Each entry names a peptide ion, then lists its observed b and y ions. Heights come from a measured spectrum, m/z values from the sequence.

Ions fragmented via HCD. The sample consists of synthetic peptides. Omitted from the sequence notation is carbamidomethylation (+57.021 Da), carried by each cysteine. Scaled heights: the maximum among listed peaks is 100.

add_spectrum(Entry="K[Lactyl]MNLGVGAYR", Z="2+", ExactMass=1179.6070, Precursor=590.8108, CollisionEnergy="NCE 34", peak_list={175.119: (22, "y1"), 332.164: (17, "b2"), 338.182: (5, "y2"), 409.219: (2, "y3"), 446.207: (28, "b3"), 466.241: (24, "y4"), 559.291: (5, "b4"), 565.309: (10, "y5"), 616.312: (2, "b5"), 622.331: (59, "y6"), 735.415: (27, "y7"), 849.458: (100, "y8"), 980.498: (36, "y9")})

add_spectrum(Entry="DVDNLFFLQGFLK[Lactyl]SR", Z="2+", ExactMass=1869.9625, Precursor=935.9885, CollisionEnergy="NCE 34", peak_list={175.119: (100, "y1"), 215.103: (21, "b2"), 262.151: (20, "y2"), 462.267: (23, "y3"), 557.257: (15, "b5"), 779.441: (46, "y6"), 907.500: (49, "y7"), 1020.584: (49, "y8"), 1167.652: (53, "y9"), 1314.720: (70, "y10")})

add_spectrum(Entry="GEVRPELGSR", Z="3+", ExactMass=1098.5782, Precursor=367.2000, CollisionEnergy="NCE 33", peak_list={175.119: (25, "y1"), 187.071: (18, "b2"), 262.151: (5, "y2"), 319.172: (48, "y3"), 329.680: (11, "y6²⁺"), 407.730: (24, "y7²⁺"), 432.257: (35, "y4"), 442.241: (5, "b4"), 457.264: (100, "y8²⁺"), 521.786: (4, "y9²⁺"), 539.294: (1, "b5"), 561.299: (11, "y5"), 658.352: (65, "y6"), 668.336: (10, "b6")})